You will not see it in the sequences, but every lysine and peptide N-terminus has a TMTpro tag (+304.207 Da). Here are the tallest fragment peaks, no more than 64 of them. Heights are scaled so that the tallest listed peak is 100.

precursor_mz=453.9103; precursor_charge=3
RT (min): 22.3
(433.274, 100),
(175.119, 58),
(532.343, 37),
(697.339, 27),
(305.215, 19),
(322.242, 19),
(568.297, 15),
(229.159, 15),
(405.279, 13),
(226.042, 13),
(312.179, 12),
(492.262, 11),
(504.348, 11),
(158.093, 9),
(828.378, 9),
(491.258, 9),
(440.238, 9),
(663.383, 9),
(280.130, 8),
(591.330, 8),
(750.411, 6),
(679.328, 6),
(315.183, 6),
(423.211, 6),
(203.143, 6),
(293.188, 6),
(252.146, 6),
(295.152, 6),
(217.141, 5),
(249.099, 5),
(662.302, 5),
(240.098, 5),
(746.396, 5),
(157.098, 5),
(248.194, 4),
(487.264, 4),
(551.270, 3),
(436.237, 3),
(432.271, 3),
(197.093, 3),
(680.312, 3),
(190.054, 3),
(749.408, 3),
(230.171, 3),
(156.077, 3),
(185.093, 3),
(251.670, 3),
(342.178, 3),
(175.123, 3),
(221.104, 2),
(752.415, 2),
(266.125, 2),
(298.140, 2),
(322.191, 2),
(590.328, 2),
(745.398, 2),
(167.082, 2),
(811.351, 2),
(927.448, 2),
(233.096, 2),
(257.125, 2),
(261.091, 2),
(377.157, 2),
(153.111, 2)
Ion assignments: y1+ +R = 175.119, y2+ +H = 312.179, y3+ +Q = 440.238, y4+ +Q = 568.297, y5+ +E = 697.339, y6+ +M = 828.378, y7+ +V = 927.448, b1+ +Q = 433.274, b2+ +V = 532.343, b3+ +M = 663.383, y1-NH3+ = 158.093, y2-NH3+ = 295.152, y3-NH3+ = 423.211, y4-NH3+ = 551.270, y5-H2O+ = 679.328, y5-NH3+ = 680.312, y6-NH3+ = 811.351, a1+ = 405.279, a2+ = 504.348, int ME-CO = 233.096, int QQ = 257.125, int ME = 261.091, int QH = 266.125, intact tag = 305.215
Match: QVMEQQHR, very strong, 99%
PTMs: only the fixed ones; Molecular formula: C50[13C]7H95N17[15N]2O17S; Monoisotopic mass: 1358.7050 Da; Explained intensity: 64%; Bond coverage: 7 of 7; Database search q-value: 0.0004; Stretches of unproven order: none

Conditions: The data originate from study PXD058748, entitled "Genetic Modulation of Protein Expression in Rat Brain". This one is from Rattus norvegicus. The sample: material: whole brain. Cleavage enzyme: trypsin. Which instrument and fragmentation? Orbitrap Fusion and HCD.